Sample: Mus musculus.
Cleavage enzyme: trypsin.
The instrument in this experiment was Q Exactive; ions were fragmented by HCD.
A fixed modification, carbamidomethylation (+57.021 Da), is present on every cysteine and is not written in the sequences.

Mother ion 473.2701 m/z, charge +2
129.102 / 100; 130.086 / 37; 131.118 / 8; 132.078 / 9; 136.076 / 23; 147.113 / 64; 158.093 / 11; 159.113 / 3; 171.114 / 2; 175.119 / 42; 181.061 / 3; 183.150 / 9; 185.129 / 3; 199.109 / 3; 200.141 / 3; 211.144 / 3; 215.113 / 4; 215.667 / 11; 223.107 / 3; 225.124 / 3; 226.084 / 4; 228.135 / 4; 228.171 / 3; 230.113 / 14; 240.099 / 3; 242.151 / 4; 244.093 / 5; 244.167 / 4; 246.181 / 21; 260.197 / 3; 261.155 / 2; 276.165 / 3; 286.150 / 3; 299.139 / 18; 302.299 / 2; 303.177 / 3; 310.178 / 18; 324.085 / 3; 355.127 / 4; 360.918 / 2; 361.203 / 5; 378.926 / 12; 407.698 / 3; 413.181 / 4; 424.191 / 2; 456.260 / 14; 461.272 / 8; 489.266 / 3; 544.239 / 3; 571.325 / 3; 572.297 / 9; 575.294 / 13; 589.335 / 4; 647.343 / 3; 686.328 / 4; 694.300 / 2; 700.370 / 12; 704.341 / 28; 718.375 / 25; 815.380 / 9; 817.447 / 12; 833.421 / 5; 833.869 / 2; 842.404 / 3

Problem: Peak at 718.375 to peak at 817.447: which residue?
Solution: The spacing comes out at 99.072. That corresponds to valine (V), residue mass 99.068.

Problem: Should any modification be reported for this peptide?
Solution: No, none to report.

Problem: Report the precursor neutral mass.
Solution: Applying (m/z − 1.00728) × 2 yields 944.526 Da.

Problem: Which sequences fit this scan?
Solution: KVTQQDVK (confident)

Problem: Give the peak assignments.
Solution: y1-H2O (129.102) | y1-NH3 (130.086) | y1 (147.113) | b2-NH3 (211.144) | b2 (228.171) | y2 (246.181) | y3 (361.203) | y4 (489.266) | b6 (700.370) | y6 (718.375) | y7 (817.447)

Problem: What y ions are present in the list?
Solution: y1, y2, y3, y4, y6 and y7.